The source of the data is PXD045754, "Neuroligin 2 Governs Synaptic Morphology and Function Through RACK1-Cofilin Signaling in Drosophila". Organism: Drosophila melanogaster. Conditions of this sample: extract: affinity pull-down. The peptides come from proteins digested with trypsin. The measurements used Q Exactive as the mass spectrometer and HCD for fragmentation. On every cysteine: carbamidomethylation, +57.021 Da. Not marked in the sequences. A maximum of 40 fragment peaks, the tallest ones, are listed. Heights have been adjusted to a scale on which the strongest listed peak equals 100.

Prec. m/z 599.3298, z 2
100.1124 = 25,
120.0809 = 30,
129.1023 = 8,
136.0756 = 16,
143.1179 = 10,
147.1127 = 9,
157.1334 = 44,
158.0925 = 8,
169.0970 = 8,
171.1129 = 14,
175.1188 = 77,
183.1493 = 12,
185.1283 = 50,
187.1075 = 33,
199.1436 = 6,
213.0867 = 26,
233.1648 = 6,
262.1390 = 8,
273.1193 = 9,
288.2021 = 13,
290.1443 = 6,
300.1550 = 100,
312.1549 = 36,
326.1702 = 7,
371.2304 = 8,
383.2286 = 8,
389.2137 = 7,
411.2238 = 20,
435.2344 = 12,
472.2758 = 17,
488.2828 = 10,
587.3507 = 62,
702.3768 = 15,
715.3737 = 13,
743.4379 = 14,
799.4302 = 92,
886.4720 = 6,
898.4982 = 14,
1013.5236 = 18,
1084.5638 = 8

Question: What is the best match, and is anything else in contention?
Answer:
1. IADVPDVVVDR (near certain)

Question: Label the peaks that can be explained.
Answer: y1+ = 175.1188, y2+ = 290.1443, y3+ = 389.2137, y4+ = 488.2828, y5+ = 587.3507, y6+ = 702.3768, y7+ = 799.4302, y8+ = 898.4982, y9+ = 1013.5236, y10+ = 1084.5638, b2+ = 185.1283, b3+ = 300.1550, y1-NH3+ = 158.0925, y2-NH3+ = 273.1193, a2+ = 157.1334, VV internal = 199.1436, PD internal = 213.0867, DVP internal = 312.1549, VPDV internal = 411.2238

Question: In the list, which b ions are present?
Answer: b2 and b3.